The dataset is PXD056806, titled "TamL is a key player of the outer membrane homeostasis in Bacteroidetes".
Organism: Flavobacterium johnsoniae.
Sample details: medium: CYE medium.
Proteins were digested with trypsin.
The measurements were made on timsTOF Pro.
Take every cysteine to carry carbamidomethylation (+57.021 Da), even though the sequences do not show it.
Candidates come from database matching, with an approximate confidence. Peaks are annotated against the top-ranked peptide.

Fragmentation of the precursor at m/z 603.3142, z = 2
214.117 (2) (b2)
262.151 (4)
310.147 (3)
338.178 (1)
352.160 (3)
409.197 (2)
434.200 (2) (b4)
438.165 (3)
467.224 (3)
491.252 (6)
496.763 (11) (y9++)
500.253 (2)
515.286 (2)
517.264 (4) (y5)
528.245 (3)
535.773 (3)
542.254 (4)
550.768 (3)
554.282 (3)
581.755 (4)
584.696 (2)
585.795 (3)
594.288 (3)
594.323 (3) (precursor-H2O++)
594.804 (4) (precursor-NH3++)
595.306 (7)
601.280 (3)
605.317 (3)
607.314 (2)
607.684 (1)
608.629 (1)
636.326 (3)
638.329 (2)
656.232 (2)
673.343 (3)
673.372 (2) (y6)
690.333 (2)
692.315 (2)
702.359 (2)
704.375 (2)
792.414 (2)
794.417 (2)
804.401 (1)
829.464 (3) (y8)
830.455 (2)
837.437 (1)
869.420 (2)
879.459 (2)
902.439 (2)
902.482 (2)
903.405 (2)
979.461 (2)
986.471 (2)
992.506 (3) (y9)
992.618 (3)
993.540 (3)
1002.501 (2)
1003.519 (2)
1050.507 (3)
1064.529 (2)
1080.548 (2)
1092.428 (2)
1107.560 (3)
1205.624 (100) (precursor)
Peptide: VNYGVRPDGTK - 90%
Chemical formula: C52H84N16O17; Theoretical neutral mass: 1204.6200 Da; Bond coverage: 5 of 10; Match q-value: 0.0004; Residues the ladder does not order: V1-N2, P7-K11